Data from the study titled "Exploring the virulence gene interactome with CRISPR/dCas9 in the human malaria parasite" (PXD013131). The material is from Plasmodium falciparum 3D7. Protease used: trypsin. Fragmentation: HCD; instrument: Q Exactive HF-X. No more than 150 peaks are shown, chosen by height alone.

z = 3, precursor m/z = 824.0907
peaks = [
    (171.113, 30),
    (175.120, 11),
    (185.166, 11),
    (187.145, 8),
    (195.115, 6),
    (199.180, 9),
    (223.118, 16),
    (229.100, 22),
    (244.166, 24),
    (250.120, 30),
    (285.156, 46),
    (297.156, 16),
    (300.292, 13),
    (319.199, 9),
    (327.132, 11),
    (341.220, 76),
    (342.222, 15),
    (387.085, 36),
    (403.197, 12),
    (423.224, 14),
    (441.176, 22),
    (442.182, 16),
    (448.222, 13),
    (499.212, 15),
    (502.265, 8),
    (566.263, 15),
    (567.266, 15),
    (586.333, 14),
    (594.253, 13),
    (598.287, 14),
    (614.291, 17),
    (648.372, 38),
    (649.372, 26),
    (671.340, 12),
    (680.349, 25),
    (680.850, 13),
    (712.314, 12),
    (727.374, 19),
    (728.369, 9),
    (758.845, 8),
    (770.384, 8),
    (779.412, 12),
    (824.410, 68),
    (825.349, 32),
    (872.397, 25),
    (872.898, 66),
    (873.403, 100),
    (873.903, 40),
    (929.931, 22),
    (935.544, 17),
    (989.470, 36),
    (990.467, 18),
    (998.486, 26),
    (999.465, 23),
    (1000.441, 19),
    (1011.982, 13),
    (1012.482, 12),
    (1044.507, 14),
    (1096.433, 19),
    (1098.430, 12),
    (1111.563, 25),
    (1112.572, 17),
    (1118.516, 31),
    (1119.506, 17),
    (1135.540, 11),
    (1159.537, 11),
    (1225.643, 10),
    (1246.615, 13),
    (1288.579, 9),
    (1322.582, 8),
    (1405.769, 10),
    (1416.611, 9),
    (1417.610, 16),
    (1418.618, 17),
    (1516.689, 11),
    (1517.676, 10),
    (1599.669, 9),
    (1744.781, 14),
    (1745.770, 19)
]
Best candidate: RIDNDLFDEKLINNDSINPPK
Confidence in the match: good, 90%
Other contenders: none
Calculated mass: 2469.2500 Da | Matched intensity: 25% | Species: Plasmodium falciparum | Stretches of unproven order: R1-D5, F7-D8, N13-N18, P20-K21
Annotated peaks:
- y2, 244.166
- y3, 341.220
- y3²⁺, 171.113
- y9, 998.486
- y10, 1111.563
- b5, 614.291
- b6, 727.374
- b8, 989.470
- b9, 1118.516
- b10, 1246.615
- b11²⁺, 680.349
- b11-H2O²⁺, 671.340
- y3 13C, 342.222
- b11²⁺ 13C, 680.850
- b8 13C, 990.467
- y10 13C, 1112.572